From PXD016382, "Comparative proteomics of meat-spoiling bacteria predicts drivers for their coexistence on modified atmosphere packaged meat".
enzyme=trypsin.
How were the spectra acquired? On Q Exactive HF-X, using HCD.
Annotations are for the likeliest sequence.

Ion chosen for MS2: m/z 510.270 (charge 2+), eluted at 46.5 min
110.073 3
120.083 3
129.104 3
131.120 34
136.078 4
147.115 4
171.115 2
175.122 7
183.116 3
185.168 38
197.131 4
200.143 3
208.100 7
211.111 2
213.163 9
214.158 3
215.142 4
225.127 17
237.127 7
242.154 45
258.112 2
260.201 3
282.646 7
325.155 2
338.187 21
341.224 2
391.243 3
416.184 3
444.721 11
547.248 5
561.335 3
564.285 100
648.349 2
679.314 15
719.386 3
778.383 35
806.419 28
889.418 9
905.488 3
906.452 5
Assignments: 175.122 y1 +R | 338.187 y2 +Y | 564.285 y4 +PE | 282.646 y4^2+ | 679.314 y5 +D | 778.383 y6 +V | 906.452 y7 +Q | 242.154 b2 +LQ | 341.224 b3 +V | 889.418 y7-NH3 | 444.721 y7-H2O^2+ | 225.127 b2-NH3 | 214.158 a2 | 136.078 imm. Y
Call: LQVDPEYR (near certain)
Explained intensity: 61%
Bonds covered: 6 of 7
From protein: Small ribosomal subunit protein uS9 (rpsI, A0A1D2KUU8)
Protein positions: 88-95
Protein's organism: Brochothrix thermosphacta
Observed mass: 1018.525 Da
Peptide ends: one end was not made by the enzyme
Order not shown by the fragments: P5-E6